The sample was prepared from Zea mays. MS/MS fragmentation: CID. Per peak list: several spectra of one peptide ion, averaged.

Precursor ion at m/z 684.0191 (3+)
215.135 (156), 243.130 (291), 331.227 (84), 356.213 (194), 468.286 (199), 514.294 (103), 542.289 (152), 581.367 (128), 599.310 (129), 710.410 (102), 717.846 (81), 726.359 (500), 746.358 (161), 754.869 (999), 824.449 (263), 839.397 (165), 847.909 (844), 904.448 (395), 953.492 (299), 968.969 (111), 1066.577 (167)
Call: LEIWGPC[Carbamidomethyl]QLENEIHIAK
P(correct): 99%
Lower-ranked matches: -
Elemental formula: C92H144N24O27S | Calculated mass: 2049.0353 Da | Residues whose order the peaks leave open: P6-Q8, I15-K17
Peak identities: {"y13++": 754.869, "y14++": 847.909, "y12++": 726.359, "y15++": 904.448, "y8": 953.492, "b2": 243.130, "y7": 824.449, "y4": 468.286, "b3": 356.213, "y9": 1066.577, "y14-NH3++": 839.397, "y13-NH3++": 746.358, "a2": 215.135, "b4": 542.289, "b5": 599.310, "y5": 581.367, "y16++": 968.969, "a4": 514.294, "y6": 710.410, "y3": 331.227, "y12-NH3++": 717.846}